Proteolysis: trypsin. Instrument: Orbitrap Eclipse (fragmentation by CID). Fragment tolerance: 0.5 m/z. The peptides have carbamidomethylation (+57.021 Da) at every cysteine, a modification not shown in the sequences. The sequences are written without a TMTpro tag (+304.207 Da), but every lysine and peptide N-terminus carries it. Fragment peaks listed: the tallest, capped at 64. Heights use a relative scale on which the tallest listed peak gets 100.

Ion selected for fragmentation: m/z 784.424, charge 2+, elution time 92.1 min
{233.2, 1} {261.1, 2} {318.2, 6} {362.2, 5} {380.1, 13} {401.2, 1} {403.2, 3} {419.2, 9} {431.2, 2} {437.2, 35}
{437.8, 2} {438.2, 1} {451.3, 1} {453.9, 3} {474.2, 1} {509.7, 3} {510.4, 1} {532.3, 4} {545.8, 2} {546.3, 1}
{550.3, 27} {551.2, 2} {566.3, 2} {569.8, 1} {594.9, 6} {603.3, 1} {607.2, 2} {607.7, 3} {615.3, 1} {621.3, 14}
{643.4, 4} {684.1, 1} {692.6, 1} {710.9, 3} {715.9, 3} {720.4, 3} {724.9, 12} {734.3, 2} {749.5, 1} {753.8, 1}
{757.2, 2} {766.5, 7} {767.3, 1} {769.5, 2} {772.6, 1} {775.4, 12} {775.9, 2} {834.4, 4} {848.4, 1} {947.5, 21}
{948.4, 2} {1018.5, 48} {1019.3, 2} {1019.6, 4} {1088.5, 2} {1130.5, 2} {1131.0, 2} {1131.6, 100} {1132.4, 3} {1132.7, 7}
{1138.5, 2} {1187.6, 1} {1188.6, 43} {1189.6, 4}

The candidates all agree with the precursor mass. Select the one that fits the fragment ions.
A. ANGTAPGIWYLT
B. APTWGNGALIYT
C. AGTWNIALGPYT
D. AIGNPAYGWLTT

Candidate C.

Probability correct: 0.99
Matched peaks: y3-H2O (362.2), y3 (380.1), y4-H2O (419.2), y4 (437.2), y5-H2O (532.3), y5 (550.3), y5 iso1 (551.2), y6 (621.3), b4 (720.4), prec-H2O^2 (775.4), b5 (834.4), b6 (947.5), b6 iso1 (948.4), b7 (1018.5), b8 (1131.6), b9 (1188.6), b9 iso1 (1189.6)